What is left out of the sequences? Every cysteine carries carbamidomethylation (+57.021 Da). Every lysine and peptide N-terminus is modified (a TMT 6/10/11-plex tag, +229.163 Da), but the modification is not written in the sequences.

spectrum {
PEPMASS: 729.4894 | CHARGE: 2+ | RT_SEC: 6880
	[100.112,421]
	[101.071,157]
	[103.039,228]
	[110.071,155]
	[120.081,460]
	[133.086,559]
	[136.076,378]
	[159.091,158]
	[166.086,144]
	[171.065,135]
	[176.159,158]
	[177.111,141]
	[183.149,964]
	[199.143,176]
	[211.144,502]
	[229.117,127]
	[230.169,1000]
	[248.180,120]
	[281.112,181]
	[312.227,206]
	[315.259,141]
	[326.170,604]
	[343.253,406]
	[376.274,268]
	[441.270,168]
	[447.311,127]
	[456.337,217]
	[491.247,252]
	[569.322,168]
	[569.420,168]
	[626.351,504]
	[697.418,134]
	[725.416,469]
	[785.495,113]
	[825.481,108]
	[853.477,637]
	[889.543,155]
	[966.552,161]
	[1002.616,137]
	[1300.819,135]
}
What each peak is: whole tag = 230.169; a1 = 315.259; b1 = 343.253; y1 = 376.274; y2 = 447.311; b2 = 456.337; b3 = 569.420; b5 = 785.495
Ranking:
  LIISEILAK: medium

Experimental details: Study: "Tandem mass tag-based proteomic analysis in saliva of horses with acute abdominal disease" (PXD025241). The sample was taken from Equus caballus. Conditions of this sample: material: saliva; mixed conditions: acute abdominal disease and healthy horses with pooled internal standard. Enzymatic digestion was performed using trypsin. MS instrument: Q Exactive Plus.